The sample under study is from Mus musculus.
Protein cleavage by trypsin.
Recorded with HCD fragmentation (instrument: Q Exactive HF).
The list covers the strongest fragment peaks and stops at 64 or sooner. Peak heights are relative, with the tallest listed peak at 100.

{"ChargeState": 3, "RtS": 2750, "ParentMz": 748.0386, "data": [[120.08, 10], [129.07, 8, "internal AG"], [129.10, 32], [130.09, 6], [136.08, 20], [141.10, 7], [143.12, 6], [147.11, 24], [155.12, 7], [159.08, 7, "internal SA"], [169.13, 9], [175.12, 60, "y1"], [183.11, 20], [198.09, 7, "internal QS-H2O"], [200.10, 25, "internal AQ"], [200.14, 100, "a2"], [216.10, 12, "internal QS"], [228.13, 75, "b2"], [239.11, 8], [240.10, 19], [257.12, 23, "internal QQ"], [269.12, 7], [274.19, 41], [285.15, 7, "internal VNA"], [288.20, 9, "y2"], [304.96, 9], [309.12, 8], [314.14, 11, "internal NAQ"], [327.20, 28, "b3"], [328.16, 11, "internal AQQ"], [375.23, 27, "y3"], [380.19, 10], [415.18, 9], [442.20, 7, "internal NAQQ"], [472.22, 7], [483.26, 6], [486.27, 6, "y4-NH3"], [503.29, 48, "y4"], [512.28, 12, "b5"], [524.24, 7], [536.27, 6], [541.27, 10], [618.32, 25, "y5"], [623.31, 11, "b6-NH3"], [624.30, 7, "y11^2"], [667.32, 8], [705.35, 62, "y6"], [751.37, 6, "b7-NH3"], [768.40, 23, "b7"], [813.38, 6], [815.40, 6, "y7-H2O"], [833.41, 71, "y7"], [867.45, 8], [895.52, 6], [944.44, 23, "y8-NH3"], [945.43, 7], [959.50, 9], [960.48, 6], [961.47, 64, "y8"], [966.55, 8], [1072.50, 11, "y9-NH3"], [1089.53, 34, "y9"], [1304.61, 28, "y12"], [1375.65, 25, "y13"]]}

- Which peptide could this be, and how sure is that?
  NLVNAQQVAGSAQQQSDQSIR 0.99

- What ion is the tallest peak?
  m/z 200.14 corresponds to a2, i.e. the first 2 residues (NL), charge 1+, minus CO.